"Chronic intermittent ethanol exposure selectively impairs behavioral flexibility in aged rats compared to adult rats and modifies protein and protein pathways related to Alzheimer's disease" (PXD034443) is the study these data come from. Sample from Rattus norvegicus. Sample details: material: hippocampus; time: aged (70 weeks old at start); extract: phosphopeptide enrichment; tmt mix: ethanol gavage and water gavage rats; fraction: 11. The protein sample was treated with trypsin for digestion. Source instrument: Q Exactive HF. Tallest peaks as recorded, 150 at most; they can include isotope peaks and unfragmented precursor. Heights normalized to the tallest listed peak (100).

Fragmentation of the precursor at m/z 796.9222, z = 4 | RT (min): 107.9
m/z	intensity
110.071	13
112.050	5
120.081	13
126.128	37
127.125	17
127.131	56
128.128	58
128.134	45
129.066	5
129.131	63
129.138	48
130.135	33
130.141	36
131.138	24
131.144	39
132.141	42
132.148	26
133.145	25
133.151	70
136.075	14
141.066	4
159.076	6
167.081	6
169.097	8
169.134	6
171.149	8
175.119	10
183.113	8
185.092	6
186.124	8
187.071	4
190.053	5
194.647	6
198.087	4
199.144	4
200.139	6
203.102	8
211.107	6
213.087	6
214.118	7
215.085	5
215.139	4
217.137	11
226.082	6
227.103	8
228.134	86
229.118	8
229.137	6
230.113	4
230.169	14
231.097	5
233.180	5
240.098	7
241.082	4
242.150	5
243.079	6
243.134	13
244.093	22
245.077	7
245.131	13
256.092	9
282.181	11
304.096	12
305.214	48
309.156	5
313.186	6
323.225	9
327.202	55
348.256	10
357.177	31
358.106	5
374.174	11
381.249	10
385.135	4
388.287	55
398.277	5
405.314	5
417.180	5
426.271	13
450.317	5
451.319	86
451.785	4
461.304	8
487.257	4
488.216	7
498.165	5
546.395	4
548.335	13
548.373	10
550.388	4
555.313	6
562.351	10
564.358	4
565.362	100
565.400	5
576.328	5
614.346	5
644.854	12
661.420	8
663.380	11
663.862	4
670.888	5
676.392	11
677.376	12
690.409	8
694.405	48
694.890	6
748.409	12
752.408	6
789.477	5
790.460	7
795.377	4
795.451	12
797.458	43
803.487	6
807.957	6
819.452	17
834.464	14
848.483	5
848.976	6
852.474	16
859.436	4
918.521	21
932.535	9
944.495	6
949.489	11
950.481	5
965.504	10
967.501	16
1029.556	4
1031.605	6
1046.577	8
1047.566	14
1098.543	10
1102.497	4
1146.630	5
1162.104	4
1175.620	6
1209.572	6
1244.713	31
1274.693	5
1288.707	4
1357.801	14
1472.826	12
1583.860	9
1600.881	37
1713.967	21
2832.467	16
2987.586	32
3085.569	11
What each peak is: 126.128 reporter ion, 127.125 reporter ion, 127.131 reporter ion, 128.128 reporter ion, 128.134 reporter ion, 129.131 reporter ion, 129.138 reporter ion, 130.135 reporter ion, 130.141 reporter ion, 131.138 reporter ion, 131.144 reporter ion, 132.141 reporter ion, 132.148 reporter ion, 133.145 reporter ion, 133.151 reporter ion, 141.066 int(GT-H2O), 159.076 int(GT), 171.149 int(VV-CO), 186.124 int(NV-CO), 199.144 int(VV), 200.139 a2+, 203.102 int(TE-CO), 211.107 b2-NH3+, 213.087 int(TE-H2O), 214.118 int(NV), 215.139 int(IE-CO), 217.137 int(LM-CO), 228.134 b2+, 229.118 int(VE), 229.137 b2+ 13C, 231.097 int(TE), 242.150 int(QL), 243.134 int(IE), 244.093 int(DQ), 245.131 int(LM), 304.096 int(MDG), 305.214 whole tag, 313.186 int(NVV), 327.202 b3+, 357.177 int(VEQ), 374.174 int(MIE), 398.277 a4+, 426.271 b4+, 451.319 y1+, 487.257 int(LMIE), 488.216 int(DQLM), 546.395 int(K(+304.21)I), 548.335 y2-NH3+, 555.313 b5+, 562.351 int(EK(+304.21)), 565.362 y2+, 614.346 b8-NH3++, 661.420 int(K(+304.21)ID), 670.888 b9-NH3++, 676.392 y3-H2O+, 677.376 y3-NH3+, 690.409 int(QEK(+304.21)), 694.405 y3+, 789.477 int(K(+304.21)IDQ), 790.460 int(EK(+304.21)ID), 819.452 int(EQEK(+304.21)), 834.464 y5-H2O+, 848.483 b12-H2O++, 852.474 y5+, 949.489 y6-H2O+, 950.481 y6-NH3+, 967.501 y6+, 1098.543 y7+, 1209.572 y8-H2O+, 1244.713 b8+, 1357.801 b9+, 1472.826 b10+, 1583.860 b11-NH3+, 1600.881 b11+, 1713.967 b12+
Best match: LNVVEQEK(+304.21)IDQLMIEMDGTENK(+304.21)
How sure: confident, 99%
Alternatives: -
Modifications: a TMTpro tag on K8 and a TMTpro tag on K22; Formula: C124[13C]14H232N30[15N]4O46S2; Neutral mass: 3183.660 Da